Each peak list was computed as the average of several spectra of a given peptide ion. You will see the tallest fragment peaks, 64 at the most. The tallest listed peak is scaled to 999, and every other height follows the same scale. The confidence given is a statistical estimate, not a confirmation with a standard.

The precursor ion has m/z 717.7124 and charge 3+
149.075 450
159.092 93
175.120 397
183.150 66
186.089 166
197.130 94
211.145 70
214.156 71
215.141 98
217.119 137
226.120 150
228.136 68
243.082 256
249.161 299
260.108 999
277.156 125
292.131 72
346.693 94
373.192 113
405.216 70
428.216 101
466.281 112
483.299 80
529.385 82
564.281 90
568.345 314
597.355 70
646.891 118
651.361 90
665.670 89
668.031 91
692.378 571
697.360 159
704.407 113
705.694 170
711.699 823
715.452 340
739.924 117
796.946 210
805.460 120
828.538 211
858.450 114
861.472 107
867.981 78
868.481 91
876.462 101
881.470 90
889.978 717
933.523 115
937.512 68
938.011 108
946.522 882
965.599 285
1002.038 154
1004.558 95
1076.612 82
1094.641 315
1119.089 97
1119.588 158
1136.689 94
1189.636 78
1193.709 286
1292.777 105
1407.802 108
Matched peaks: 175.120 is y1 | 529.385 is y4 | 715.452 is y6 | 828.538 is y7 | 965.599 is y8 | 483.299 is y8(2+) | 1094.641 is y9 | 1193.709 is y10 | 597.355 is y10(2+) | 1292.777 is y11 | 646.891 is y11(2+) | 1407.802 is y12 | 704.407 is y12(2+) | 739.924 is y13(2+) | 796.946 is y14(2+) | 861.472 is y15(2+) | 889.978 is y16(2+) | 946.522 is y17(2+) | 260.108 is b2 | 373.192 is b3 | 881.470 is y16-NH3(2+) | 937.512 is y17-H2O(2+) | 938.011 is y17-NH3(2+) | 1002.038 is y18-NH3(2+) | 243.082 is b2-NH3 | 186.089 is internal NA | 428.216 is internal QLGE
Best candidate: MQLGENADVVEHLGELLKR
Confidence in the match: 99%
Molecular formula: C92H155N27O30S
Calculated monoisotopic mass: 2150.1154 Da
Explained intensity: 54%
From protein: Intermembrane transport protein PqiB (pqiB, P43671)
Residues whose order the peaks leave open: M1-Q2, G14-E15, L16-K18

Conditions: Species of origin: Escherichia coli. MS2 fragmentation method: HCD.